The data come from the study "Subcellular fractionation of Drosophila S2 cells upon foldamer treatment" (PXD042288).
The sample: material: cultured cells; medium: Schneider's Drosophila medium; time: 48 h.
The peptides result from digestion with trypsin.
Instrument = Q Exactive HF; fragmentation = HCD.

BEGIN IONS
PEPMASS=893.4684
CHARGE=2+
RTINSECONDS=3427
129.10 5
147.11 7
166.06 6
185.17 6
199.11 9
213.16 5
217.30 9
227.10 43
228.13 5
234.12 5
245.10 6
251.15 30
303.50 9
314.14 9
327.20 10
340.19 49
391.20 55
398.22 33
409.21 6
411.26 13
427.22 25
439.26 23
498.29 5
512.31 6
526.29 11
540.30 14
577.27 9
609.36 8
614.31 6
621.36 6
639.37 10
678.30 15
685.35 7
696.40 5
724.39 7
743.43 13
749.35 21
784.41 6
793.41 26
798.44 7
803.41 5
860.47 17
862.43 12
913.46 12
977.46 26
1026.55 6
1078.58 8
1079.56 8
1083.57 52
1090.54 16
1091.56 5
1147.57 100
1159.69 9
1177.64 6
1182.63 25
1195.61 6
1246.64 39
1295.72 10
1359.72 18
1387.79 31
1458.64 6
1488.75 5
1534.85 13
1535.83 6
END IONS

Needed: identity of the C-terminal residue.
K = lysine.

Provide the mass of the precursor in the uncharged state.
1784.922 Da, obtained as 2 × (m/z − 1.00728).

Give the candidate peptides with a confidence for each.
LSPELVGLDLATGEPM(+15.99)K - 98%

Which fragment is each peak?
147.11: y1
391.20: y3
577.27: y5
749.35: y7
862.43: y8
977.46: y9
1090.54: y10
1147.57: y11
1246.64: y12
1359.72: y13
1488.75: y14
793.41: y15(2+)
427.22: b4
540.30: b5
639.37: b6
696.40: b7
129.10: y1-H2O
327.20: y3-CH4SO
614.31: y6-CH4SO
685.35: y7-CH4SO
798.44: y8-CH4SO
913.46: y9-CH4SO
1026.55: y10-CH4SO
1083.57: y11-CH4SO
1182.63: y12-CH4SO
1295.72: y13-CH4SO
784.41: y15-H2O(2+)
409.21: b4-H2O
621.36: b6-H2O
512.31: a5
185.17: internal-LV-CO
199.11: internal-PE-CO
213.16: internal-LV
227.10: internal-PE
245.10: internal-PM(+15.99)
314.14: internal-SPE
340.19: internal-PEL
439.26: internal-PELV
609.36: internal-PELVGL

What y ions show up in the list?
y1, y3, y5, y7, y8, y9, y10, y11, y12, y13, y14 and y15.

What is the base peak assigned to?
That peak, m/z 1147.57, is y11: the last 11 residues (GLDLATGEPMK), charge 1+.

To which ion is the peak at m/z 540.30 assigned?
What appears at m/z 540.30 is b5, namely the first 5 residues (LSPEL), charge 1+.

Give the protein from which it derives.
Chaperonin containing TCP1 subunit 6 (CCT6, Q9VXQ5), residues 474 to 490.